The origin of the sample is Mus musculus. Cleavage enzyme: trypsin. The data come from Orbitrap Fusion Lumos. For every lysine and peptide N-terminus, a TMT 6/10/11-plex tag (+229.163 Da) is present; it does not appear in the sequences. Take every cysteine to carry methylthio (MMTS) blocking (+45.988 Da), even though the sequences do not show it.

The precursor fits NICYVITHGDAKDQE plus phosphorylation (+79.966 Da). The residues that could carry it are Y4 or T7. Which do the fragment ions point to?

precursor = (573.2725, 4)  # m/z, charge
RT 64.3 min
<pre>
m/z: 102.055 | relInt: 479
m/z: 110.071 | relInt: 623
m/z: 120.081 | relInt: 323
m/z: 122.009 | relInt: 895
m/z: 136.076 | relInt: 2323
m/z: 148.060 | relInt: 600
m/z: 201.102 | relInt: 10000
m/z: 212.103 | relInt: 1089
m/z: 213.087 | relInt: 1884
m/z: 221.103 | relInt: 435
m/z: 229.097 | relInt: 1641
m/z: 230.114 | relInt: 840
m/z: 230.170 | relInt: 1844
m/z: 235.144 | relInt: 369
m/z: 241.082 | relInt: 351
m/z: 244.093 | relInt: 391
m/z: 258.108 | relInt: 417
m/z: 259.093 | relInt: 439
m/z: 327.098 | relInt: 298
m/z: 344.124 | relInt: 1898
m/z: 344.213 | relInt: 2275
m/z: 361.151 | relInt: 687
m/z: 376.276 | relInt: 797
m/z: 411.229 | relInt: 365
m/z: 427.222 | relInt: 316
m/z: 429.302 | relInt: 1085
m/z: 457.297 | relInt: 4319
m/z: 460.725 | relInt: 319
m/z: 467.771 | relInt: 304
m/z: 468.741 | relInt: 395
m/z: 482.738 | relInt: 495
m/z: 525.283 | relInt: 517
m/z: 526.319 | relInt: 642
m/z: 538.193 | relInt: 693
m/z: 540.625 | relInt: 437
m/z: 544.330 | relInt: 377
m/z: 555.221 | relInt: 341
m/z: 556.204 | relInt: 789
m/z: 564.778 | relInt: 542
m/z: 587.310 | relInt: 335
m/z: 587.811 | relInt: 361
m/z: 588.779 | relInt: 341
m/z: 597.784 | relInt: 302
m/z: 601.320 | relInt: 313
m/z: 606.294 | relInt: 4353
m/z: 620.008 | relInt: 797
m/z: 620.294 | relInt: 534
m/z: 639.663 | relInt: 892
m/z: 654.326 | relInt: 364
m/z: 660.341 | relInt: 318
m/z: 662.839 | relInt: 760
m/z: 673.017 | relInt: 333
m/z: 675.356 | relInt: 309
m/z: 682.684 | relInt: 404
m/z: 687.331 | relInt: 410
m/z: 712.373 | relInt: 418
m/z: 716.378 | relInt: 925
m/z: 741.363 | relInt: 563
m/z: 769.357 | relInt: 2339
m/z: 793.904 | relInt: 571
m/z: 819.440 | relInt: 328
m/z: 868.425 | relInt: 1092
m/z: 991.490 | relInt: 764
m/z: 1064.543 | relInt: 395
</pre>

Modified at T7: NICYVIT(+79.97)HGDAKDQE. Placement on T7 fits b4 at 769.357 and b5 at 868.425; placement on Y4 does not.

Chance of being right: 99%
Peaks accounted for: immonium E = 102.055, immonium H = 110.071, immonium Y = 136.076, y1 = 148.060, cleaved tag = 230.170, internal GDA = 244.093, y2-H2O = 258.108, y2-NH3 = 259.093, b1 = 344.213, a2 = 429.302, b2 = 457.297, internal DAK = 544.330, y8++ = 564.778, b3 = 606.294, y10-H3PO4++ = 662.839, b10-H3PO4++ = 687.331, y11-H3PO4++ = 712.373, a4 = 741.363, b4 = 769.357, y12-H3PO4++ = 793.904, y5 = 819.440, b5 = 868.425, y7 = 991.490, b7-H3PO4 = 1064.543